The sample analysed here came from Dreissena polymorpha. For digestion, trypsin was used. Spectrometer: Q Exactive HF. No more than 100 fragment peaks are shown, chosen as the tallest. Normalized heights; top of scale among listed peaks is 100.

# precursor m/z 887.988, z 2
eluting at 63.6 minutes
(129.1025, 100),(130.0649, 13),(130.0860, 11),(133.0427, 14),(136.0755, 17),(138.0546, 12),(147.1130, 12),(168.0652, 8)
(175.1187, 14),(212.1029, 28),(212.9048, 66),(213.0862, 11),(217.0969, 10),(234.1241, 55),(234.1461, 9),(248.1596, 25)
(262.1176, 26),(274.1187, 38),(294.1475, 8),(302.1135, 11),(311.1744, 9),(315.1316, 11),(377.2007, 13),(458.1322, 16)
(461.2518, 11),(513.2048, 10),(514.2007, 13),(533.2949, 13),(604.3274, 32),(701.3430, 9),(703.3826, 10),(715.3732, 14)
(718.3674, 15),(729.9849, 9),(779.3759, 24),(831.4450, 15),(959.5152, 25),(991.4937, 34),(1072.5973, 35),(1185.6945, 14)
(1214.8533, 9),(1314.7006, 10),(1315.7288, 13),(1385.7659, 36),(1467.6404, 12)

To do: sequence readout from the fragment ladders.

Neutral precursor mass: 1773.961 Da, from m/z 887.988 at charge 2+.

y series read C-terminus first; origin at water plus a proton (19.018):
y1 147.1130: +128.0952 = K
y2 248.1596: +101.0466 = T
y3 377.2007: +129.0411 = E
y? 533.2949: +156.0942 = possibly R, or G + V (order not shown)
y? 604.3274: +71.0325 = A
y? 718.3674: +114.0400 = N
y? 831.4450: +113.0776 = L/I
y? 959.5152: +128.0702 = Q
y? 1072.5973: +113.0821 = L/I
y? 1185.6945: +113.0972 = L/I
y? 1385.7659: +200.0714 = possibly A + E (order not shown)
Taking the last y ion from MH+ leaves 389.20 = a gap that this step does not resolve

Reading from the N-terminal end, the b series starts at a proton (1.007):
b2 262.1176: +261.1103 = possibly F + N (order not shown)
b4 461.2518: +199.1342 = possibly A + K (order not shown)
b6 703.3826: +242.1308 = possibly E + L/I, or K + N (order not shown)

From b 262.1176, y 1385.7659 and the neutral mass: 128.09 = K
From b 461.2518, y 1385.7659 and the neutral mass: 71.04 = A
From b 461.2518, y 1185.6945 and the neutral mass: 129.03 = E

Reading, N- to C-terminus: (261.1103 Da)KAELLQLNA(156.0942 Da)ETK (unresolved stretches are given as masses). L is written for L/I.

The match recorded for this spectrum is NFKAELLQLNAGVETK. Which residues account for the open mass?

- NF: calculated 261.111, observed 261.1103
- GV: calculated 156.090, observed 156.0942
Peptide mass: 1773.962 Da (calculated).

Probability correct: 99%
Identified fragments: y1-H2O at 129.1025 | y1-NH3 at 130.0860 | y1 at 147.1130 | a2 at 234.1241 | y2 at 248.1596 | b2 at 262.1176 | y3 at 377.2007 | b4 at 461.2518 | y5 at 533.2949 | y6 at 604.3274 | y7-NH3 at 701.3430 | b6 at 703.3826 | y7 at 718.3674 | y8 at 831.4450 | y9 at 959.5152 | y10 at 1072.5973 | y11 at 1185.6945 | y12 at 1314.7006 | y13 at 1385.7659